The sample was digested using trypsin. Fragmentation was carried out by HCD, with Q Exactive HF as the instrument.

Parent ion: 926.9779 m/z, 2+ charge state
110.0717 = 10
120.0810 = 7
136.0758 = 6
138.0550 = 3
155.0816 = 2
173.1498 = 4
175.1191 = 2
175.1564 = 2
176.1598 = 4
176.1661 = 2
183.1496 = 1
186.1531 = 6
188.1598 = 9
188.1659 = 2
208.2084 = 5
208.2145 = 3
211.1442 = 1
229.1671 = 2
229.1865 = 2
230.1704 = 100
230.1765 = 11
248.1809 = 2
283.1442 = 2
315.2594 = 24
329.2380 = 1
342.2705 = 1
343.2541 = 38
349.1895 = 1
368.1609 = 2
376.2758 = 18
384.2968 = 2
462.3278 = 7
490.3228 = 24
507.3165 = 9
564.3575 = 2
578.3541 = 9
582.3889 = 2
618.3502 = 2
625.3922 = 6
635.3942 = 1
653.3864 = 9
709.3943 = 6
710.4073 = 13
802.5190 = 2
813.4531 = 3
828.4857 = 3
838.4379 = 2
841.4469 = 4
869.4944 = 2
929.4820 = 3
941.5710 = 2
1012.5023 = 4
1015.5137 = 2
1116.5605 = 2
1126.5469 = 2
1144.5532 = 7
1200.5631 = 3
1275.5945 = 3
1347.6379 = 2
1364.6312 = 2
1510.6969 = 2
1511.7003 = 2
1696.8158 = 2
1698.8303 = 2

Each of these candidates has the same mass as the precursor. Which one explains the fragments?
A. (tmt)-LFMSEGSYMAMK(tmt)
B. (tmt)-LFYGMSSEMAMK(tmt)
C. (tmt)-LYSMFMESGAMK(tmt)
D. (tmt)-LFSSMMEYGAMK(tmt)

Candidate B. Tally of matched b and y ions: 9 for A, 16 for B, 7 for C and 7 for D.

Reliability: 99%
Fragment assignments:
120.08: Imm-F
136.08: Imm-Y
230.17: tag ion
315.26: a1
343.25: b1
368.16: internal FYG
376.28: y1
462.33: a2
490.32: b2
507.32: y2
578.35: y3
625.39: a3
653.39: b3
709.39: y4
710.41: b4
813.45: a5
838.44: y5
841.45: b5
1012.50: y7
1015.51: b7
1116.56: a8
1126.55: b8-H2O
1144.55: b8
1200.56: y9
1275.59: b9
1510.70: y11
1511.70: y11 M+1